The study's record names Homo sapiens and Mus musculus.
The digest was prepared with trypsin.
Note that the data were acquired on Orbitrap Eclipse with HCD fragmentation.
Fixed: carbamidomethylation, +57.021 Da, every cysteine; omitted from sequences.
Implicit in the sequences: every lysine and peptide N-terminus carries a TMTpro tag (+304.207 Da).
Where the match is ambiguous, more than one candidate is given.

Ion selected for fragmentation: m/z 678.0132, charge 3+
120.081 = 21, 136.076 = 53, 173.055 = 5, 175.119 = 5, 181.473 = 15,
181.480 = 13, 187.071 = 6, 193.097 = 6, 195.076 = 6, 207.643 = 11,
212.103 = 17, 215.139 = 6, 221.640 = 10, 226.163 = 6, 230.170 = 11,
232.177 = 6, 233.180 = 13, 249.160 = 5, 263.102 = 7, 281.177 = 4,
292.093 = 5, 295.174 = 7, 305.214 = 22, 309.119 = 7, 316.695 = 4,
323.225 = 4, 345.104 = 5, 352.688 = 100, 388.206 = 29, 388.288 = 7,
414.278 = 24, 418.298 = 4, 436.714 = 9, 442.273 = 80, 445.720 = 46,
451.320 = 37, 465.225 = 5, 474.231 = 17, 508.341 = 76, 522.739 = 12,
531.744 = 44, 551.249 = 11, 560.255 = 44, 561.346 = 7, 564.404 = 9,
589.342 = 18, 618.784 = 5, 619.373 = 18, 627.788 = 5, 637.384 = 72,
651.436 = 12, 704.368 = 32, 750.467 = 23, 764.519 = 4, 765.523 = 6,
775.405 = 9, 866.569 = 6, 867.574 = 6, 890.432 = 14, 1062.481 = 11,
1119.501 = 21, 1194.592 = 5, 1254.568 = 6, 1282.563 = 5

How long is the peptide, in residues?
A total of 13 residues.

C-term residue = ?
K, that is, lysine.

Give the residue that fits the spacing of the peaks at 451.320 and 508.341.
The residue matching the gap of 57.021 is glycine (G), residue mass 57.021.

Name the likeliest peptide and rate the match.
HFDADGN(+0.98)GYIEGK
Reliability: 99%

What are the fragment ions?
mz,ion
120.081,imm. F
136.076,imm. Y
173.055,internal DG
187.071,internal DA
221.640,b1(2+)
226.163,y1(2+)
263.102,internal FD
295.174,b2(2+)
305.214,intact tag
345.104,internal DGN(+0.98)G
352.688,b3(2+)
388.206,b4(2+)
414.278,a1
436.714,b5-18(2+)
442.273,b1
445.720,b5(2+)
451.320,y1
465.225,b6-18(2+)
474.231,b6(2+)
508.341,y2
522.739,b7-18(2+)
531.744,b7(2+)
551.249,b8-18(2+)
560.255,b8(2+)
561.346,a2
589.342,b2
619.373,y3-18
637.384,y3
704.368,b3
750.467,y4
775.405,b4
890.432,b5
1062.481,b7
1119.501,b8
1254.568,a9
1282.563,b9

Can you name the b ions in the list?
b1, b2, b3, b4, b5, b6, b7, b8 and b9.

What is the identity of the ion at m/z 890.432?
The ion b5 accounts for m/z 890.432: the first 5 residues (HFDAD), charge 1+.

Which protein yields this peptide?
Calretinin (CALB2, P22676, Homo sapiens), residues 27 to 39 (other genes whose proteins hold it: 1).

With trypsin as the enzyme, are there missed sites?
Missed sites: 0.